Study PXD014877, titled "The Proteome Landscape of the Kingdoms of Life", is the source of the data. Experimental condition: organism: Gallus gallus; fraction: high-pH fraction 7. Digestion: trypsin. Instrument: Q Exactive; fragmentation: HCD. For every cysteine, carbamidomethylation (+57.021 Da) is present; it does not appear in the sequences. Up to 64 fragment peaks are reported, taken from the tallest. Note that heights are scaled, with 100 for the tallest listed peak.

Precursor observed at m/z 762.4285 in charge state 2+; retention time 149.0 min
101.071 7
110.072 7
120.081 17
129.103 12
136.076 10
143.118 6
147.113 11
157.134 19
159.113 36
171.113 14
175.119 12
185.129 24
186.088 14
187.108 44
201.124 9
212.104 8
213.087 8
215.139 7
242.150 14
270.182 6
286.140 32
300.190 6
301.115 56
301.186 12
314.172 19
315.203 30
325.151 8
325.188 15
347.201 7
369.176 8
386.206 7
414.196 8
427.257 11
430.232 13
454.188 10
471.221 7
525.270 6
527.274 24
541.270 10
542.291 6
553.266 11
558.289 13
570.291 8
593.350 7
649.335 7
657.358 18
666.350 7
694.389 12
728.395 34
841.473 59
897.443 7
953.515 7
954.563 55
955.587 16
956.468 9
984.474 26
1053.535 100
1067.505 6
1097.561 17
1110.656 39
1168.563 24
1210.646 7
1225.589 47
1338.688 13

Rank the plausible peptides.
ANDLGVLLAVQDPAK (confident)

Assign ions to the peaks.
101.071,imm Q
129.103,y1-18
147.113,y1
186.088,b2
201.124,y2-17
270.182,LGV internal
286.140,DLG internal
301.115,b3
315.203,y3
386.206,a4
414.196,b4
430.232,y4
471.221,b5
542.291,a6
553.266,b6-17
558.289,y5
570.291,b6
657.358,y6
666.350,b7-17
728.395,y7
841.473,y8
954.563,y9
1110.656,y11

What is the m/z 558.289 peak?
m/z 558.289 is due to y5, that is, the last 5 residues (QDPAK), charge 1+.

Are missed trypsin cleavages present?
No.

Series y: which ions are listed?
y1, y3, y4, y5, y6, y7, y8, y9 and y11.